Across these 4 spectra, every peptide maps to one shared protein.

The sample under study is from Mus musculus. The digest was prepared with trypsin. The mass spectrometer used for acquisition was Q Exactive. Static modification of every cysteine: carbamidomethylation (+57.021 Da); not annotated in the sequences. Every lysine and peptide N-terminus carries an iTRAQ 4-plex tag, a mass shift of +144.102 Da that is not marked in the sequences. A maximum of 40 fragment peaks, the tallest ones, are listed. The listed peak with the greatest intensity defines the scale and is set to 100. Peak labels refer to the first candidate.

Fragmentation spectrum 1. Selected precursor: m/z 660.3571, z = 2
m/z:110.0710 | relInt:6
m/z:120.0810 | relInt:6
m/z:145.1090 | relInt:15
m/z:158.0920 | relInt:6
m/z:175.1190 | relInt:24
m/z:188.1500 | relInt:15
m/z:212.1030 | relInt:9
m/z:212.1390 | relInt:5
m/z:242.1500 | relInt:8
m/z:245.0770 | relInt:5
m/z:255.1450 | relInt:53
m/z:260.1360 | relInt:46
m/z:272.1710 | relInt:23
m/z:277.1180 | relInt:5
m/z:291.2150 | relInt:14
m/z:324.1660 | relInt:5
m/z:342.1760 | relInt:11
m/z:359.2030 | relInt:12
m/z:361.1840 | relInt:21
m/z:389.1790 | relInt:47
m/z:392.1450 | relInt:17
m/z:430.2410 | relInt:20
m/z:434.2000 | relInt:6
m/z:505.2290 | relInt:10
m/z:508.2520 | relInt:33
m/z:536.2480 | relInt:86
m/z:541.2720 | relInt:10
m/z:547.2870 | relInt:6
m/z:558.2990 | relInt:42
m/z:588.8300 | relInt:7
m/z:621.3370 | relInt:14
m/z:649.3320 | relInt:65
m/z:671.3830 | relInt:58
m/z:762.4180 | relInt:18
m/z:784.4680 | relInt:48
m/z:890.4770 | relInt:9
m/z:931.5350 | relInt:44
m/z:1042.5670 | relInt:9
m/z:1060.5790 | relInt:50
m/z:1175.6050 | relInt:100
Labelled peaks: {"175.12": "y1", "272.17": "y2", "359.20": "y3", "430.24": "y4", "558.30": "y5", "671.38": "y6", "784.47": "y7", "931.54": "y8", "1060.58": "y9", "260.14": "b1", "389.18": "b2", "536.25": "b3", "649.33": "b4", "762.42": "b5", "890.48": "b6", "158.09": "y1-NH3", "255.15": "y2-NH3", "342.18": "y3-NH3", "541.27": "y5-NH3", "1042.57": "y9-H2O", "361.18": "a2", "508.25": "a3", "621.34": "a4", "242.15": "internal-IQ", "277.12": "internal-EF", "120.08": "imm F", "145.11": "cleaved tag"}
Peptide call: DEFLIQASPR
Assignment confidence: 99%

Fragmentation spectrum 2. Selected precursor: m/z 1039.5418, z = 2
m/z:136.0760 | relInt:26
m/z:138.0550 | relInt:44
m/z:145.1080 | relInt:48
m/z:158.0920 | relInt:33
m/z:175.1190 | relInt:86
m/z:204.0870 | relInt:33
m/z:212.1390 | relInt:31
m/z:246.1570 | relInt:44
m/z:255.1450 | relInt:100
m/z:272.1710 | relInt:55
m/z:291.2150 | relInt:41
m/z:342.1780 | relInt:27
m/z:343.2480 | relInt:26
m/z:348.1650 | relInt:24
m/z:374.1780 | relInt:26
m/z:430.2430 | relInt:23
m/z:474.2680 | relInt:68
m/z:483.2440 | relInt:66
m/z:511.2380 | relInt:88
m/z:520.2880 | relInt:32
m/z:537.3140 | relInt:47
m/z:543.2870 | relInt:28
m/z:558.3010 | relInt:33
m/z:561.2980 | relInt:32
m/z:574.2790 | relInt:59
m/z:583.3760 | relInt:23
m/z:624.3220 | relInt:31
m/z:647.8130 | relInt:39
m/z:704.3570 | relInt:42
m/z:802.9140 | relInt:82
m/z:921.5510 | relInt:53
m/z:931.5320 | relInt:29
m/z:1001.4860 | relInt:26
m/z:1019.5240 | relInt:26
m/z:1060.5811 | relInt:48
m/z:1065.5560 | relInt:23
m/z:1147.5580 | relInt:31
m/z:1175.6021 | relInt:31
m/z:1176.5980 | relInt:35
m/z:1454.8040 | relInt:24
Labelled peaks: {"175.12": "y1", "272.17": "y2", "430.24": "y4", "558.30": "y5", "931.53": "y8", "1060.58": "y9", "1175.60": "y10", "802.91": "y13++", "246.16": "b1", "474.27": "b3", "561.30": "b4", "1147.56": "b8", "574.28": "b8++", "647.81": "b9++", "704.36": "b10++", "158.09": "y1-NH3", "255.15": "y2-NH3", "342.18": "y3-NH3", "543.29": "b4-H2O", "1001.49": "b7-NH3", "145.11": "cleaved tag", "1176.60": "y10 isotope"}
Peptide call: TLDSWRDEFLIQASPR
Assignment confidence: 99%

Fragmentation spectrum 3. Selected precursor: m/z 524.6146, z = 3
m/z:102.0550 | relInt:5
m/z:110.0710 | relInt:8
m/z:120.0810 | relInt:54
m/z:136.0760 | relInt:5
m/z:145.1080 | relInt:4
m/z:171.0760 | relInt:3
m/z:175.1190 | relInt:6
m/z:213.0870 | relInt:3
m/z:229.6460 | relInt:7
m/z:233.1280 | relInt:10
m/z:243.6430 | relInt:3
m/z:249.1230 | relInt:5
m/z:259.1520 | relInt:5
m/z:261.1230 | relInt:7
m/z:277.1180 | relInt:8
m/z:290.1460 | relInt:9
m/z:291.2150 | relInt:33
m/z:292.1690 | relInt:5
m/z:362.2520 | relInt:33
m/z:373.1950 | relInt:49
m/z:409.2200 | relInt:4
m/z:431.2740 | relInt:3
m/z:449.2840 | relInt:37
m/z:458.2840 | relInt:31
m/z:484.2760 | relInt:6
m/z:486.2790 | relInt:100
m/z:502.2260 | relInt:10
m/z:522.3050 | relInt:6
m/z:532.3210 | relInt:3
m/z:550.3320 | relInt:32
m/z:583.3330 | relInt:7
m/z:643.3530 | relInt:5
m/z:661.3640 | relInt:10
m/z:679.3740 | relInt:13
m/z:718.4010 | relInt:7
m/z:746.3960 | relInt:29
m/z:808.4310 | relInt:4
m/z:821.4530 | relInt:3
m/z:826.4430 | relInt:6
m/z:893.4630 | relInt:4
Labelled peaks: {"291.22": "y1", "362.25": "y2", "449.28": "y3", "550.33": "y4", "679.37": "y5", "826.44": "y6", "259.15": "b1", "373.20": "b2", "486.28": "b3", "583.33": "b4", "746.40": "b5", "893.46": "b6", "431.27": "y3-H2O", "532.32": "y4-H2O", "661.36": "y5-H2O", "808.43": "y6-H2O", "458.28": "a3", "718.40": "a5", "233.13": "internal-PY-CO", "249.12": "internal-FE-CO", "261.12": "internal-PY", "277.12": "internal-FE", "102.06": "imm E", "120.08": "imm F", "136.08": "imm Y", "145.11": "cleaved tag"}
Peptide call: NNIPYFETSAK
Assignment confidence: 99%

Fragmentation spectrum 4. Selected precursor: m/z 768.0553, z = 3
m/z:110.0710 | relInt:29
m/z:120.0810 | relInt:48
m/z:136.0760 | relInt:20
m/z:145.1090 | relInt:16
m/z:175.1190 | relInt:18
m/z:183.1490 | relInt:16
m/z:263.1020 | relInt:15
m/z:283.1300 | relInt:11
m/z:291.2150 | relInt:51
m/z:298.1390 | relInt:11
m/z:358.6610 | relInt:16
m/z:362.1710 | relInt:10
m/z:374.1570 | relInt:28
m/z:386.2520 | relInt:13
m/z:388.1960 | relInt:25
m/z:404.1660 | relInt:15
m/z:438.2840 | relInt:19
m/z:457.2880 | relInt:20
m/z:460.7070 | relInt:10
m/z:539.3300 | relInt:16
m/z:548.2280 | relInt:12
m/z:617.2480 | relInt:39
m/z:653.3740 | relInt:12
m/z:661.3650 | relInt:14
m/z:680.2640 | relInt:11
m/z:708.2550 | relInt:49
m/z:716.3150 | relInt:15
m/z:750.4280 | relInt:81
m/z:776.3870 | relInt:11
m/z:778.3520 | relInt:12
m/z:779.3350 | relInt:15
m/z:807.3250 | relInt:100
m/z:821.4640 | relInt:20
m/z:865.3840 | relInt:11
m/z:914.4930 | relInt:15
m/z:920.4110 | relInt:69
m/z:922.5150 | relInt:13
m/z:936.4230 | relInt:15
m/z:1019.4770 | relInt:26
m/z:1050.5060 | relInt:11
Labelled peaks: {"291.22": "y1", "438.28": "y2", "539.33": "y3", "653.37": "y4", "750.43": "y5", "821.46": "y6", "922.52": "y7", "388.20": "b3", "548.23": "b4", "708.26": "b5", "807.33": "b6", "920.41": "b7", "1019.48": "b8", "680.26": "a5", "779.34": "a6", "263.10": "internal-FD", "362.17": "internal-VFD", "120.08": "imm F", "145.11": "cleaved tag"}
Peptide call: GADCCVLVFDVTAPNTFK
Assignment confidence: 99%

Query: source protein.
Ras-related protein Rab-7a (Rab7a, P51150).

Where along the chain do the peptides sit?
GADCCVLVFDVTAPNTFK (80-97), TLDSWRDEFLIQASPR (98-113), DEFLIQASPR (104-113), NNIPYFETSAK (147-157).

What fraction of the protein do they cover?
The coverage comes to 45 of 207 residues, or 22%.